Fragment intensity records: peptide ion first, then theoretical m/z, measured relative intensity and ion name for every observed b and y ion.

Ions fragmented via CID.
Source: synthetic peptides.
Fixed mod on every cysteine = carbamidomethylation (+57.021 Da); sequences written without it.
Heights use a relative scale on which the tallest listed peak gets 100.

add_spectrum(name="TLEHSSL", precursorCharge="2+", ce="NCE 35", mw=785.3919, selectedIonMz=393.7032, mz=np.array([132.102, 215.139, 219.134, 306.166, 328.156, 343.179, 344.182, 443.225, 481.241, 568.273, 572.267, 655.305, 685.352]), rel_int=np.array([8, 36, 3, 2, 4, 2, 2, 4, 5, 3, 100, 24, 4]), assignment=["y1", "b2", "y2", "y3", "b6 2+", "y6 2+", "b3", "y4", "b4", "b5", "y5", "b6", "y6"])

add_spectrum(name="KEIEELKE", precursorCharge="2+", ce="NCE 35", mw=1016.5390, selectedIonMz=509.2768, mz=np.array([148.060, 258.145, 276.155, 371.229, 371.703, 389.239, 435.750, 445.229, 500.271, 518.282, 629.314, 647.325, 742.398, 760.409, 870.493, 889.451]), rel_int=np.array([5, 10, 18, 19, 8, 52, 10, 22, 57, 10, 51, 16, 100, 47, 36, 68]), assignment=["y1", "b2", "y2", "b3", "b6 2+", "y3", "b7 2+", "y7 2+", "b4", "y4", "b5", "y5", "b6", "y6", "b7", "y7"])

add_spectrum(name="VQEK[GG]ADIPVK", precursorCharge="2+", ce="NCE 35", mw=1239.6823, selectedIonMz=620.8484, mz=np.array([228.134, 246.181, 343.234, 357.177, 442.764, 456.318, 498.261, 507.285, 547.796, 571.345, 599.315, 642.382, 670.352, 785.379, 884.520, 898.463, 995.516, 1013.563, 1094.584]), rel_int=np.array([20, 3, 100, 8, 3, 76, 31, 17, 2, 29, 20, 31, 9, 53, 34, 98, 7, 87, 16]), assignment=["b2", "y2", "y3", "b3", "y7 2+", "y4", "b8 2+", "y8 2+", "b9 2+", "y5", "b4", "y6", "b5", "b6", "y7", "b7", "b8", "y8", "b9"])

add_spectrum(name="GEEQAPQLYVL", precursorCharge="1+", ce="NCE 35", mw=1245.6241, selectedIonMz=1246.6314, mz=np.array([515.210, 732.429, 740.321, 803.466, 853.405, 931.525, 1016.468, 1060.567, 1115.537]), rel_int=np.array([1, 48, 3, 7, 25, 2, 57, 2, 100]), assignment=["b5", "y6", "b7", "y7", "b8", "y8", "b9", "y9", "b10"])

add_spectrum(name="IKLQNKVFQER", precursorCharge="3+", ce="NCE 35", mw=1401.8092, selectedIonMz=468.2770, mz=np.array([175.119, 216.614, 242.186, 290.148, 304.162, 339.682, 355.270, 363.237, 403.730, 412.771, 432.220, 460.751, 483.329, 486.305, 524.780, 550.335, 579.289, 581.322, 597.372, 614.856, 645.370, 678.357, 725.467, 824.535, 920.495]), rel_int=np.array([5, 1, 15, 13, 9, 4, 10, 22, 3, 37, 49, 21, 11, 20, 6, 6, 100, 50, 2, 7, 29, 22, 6, 6, 2]), assignment=["y1", "y3 2+", "b2", "y4 2+", "y2", "y5 2+", "b3", "b6 2+", "y6 2+", "b7 2+", "y3", "y7 2+", "b4", "b8 2+", "y8 2+", "b9 2+", "y4", "y9 2+", "b5", "b10 2+", "y10 2+", "y5", "b6", "b7", "y7"])

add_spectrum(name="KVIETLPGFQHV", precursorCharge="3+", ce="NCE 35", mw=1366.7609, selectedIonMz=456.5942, mz=np.array([342.677, 391.245, 399.219, 530.272, 571.345, 587.294, 625.848, 684.429]), rel_int=np.array([100, 2, 2, 1, 9, 3, 2, 50]), assignment=["y6 2+", "b7 2+", "y7 2+", "y4", "b5", "y5", "b11 2+", "b6"])

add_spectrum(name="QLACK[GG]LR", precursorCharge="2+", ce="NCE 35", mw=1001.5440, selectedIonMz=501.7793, mz=np.array([175.119, 242.150, 288.203, 313.187, 345.689, 358.181, 381.208, 414.723, 437.750, 473.218, 530.341, 690.372, 715.356, 761.409, 828.440, 874.493]), rel_int=np.array([51, 29, 43, 22, 51, 3, 100, 25, 13, 89, 49, 34, 9, 76, 19, 11]), assignment=["y1", "b2", "y2", "b3", "y4 2+", "b5 2+", "y5 2+", "b6 2+", "y6 2+", "b4", "y3", "y4", "b5", "y5", "b6", "y6"])

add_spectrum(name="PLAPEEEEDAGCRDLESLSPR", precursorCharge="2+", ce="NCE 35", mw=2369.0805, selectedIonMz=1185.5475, mz=np.array([359.204, 379.234, 472.288, 508.277, 559.320, 637.319, 645.317, 680.836, 688.362, 738.349, 766.362, 785.328, 801.446, 802.870, 867.392, 895.404, 906.391, 916.473, 931.913, 949.907, 996.434, 1006.449, 1010.431, 1044.961, 1049.965, 1072.575, 1080.479, 1081.468, 1137.021, 1138.490, 1232.605, 1289.627, 1298.521, 1360.664, 1454.622, 1475.691, 1569.649, 1604.733, 1733.776, 1811.775, 1898.807]), rel_int=np.array([3, 2, 3, 2, 32, 3, 3, 35, 5, 9, 4, 1, 61, 13, 16, 5, 1, 18, 22, 2, 3, 1, 54, 16, 2, 1, 17, 5, 5, 2, 3, 4, 2, 100, 8, 11, 58, 8, 5, 34, 1]), assignment=["y3", "b4", "y4", "b5", "y5", "b6", "y11 2+", "y12 2+", "y6", "y13 2+", "b7", "b14 2+", "y7", "y14 2+", "y15 2+", "b8", "b16 2+", "y8", "y16 2+", "b17 2+", "y17 2+", "b18 2+", "b9", "y18 2+", "b19 2+", "y9", "y19 2+", "b10", "y20 2+", "b11", "y10", "y11", "b12", "y12", "b13", "y13", "b14", "y14", "y15", "b16", "b17"])

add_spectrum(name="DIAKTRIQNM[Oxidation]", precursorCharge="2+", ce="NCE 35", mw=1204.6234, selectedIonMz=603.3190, mz=np.array([229.118, 265.153, 280.096, 300.155, 408.155, 428.250, 453.745, 463.775, 489.263, 520.796, 521.239, 529.298, 545.805, 677.340, 685.399, 778.388, 798.483, 906.483, 926.542, 977.520, 1040.585]), rel_int=np.array([10, 3, 10, 6, 6, 6, 35, 3, 100, 71, 52, 26, 71, 19, 19, 77, 23, 16, 39, 19, 16]), assignment=["b2", "b5 2+", "y2", "b3", "y3", "b4", "y7 2+", "b8 2+", "y8 2+", "b9 2+", "y4", "b5", "y9 2+", "y5", "b6", "y6", "b7", "y7", "b8", "y8", "b9"])

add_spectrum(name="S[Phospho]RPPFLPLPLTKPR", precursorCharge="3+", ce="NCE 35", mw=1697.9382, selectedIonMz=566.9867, mz=np.array([211.083, 272.172, 307.703, 324.107, 356.229, 389.686, 400.267, 412.771, 421.160, 438.212, 461.298, 494.754, 501.314, 518.212, 543.281, 599.823, 614.398, 650.347, 665.281, 688.427, 711.451, 778.365, 824.535, 921.588, 988.502]), rel_int=np.array([6, 4, 1, 9, 80, 41, 5, 2, 1, 45, 63, 10, 23, 10, 3, 2, 8, 2, 16, 41, 100, 40, 3, 11, 17]), assignment=["b3 2+", "y2", "y5 2+", "b2", "y6 2+", "b6 2+", "y3", "y7 2+", "b3", "b7 2+", "y8 2+", "b8 2+", "y4", "b4", "b9 2+", "b10 2+", "y5", "b11 2+", "b5", "y12 2+", "y6", "b6", "y7", "y8", "b8"])

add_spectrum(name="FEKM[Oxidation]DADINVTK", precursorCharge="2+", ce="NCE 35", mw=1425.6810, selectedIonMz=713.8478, mz=np.array([248.160, 277.118, 347.229, 380.714, 405.213, 427.173, 438.227, 461.272, 483.715, 511.745, 540.737, 552.249, 574.356, 575.792, 590.271, 640.795, 667.276, 689.383, 738.313, 760.420, 853.340, 875.447, 966.424, 1022.482, 1080.467, 1150.577, 1179.535, 1279.620, 1280.583]), rel_int=np.array([9, 2, 2, 2, 9, 2, 4, 13, 9, 4, 4, 9, 55, 100, 9, 32, 26, 26, 9, 26, 32, 40, 13, 55, 6, 11, 17, 6, 11]), assignment=["y2", "b2", "y3", "y7 2+", "b3", "b7 2+", "y8 2+", "y4", "b8 2+", "y9 2+", "b9 2+", "b4", "y5", "y10 2+", "b10 2+", "b11 2+", "b5", "y6", "b6", "y7", "b7", "y8", "b8", "y9", "b9", "y10", "b10", "y11", "b11"])

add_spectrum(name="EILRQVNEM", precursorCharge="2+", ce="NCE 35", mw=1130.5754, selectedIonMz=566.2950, mz=np.array([243.134, 279.101, 356.218, 370.227, 393.144, 427.248, 445.232, 492.212, 501.774, 512.319, 620.271, 640.378, 739.446, 776.372, 853.489, 889.456, 982.532]), rel_int=np.array([8, 20, 8, 2, 41, 10, 8, 100, 12, 20, 12, 12, 43, 20, 31, 18, 18]), assignment=["b2", "y2", "b3", "b6 2+", "y3", "b7 2+", "y7 2+", "y4", "y8 2+", "b4", "y5", "b5", "b6", "y6", "b7", "y7", "b8"])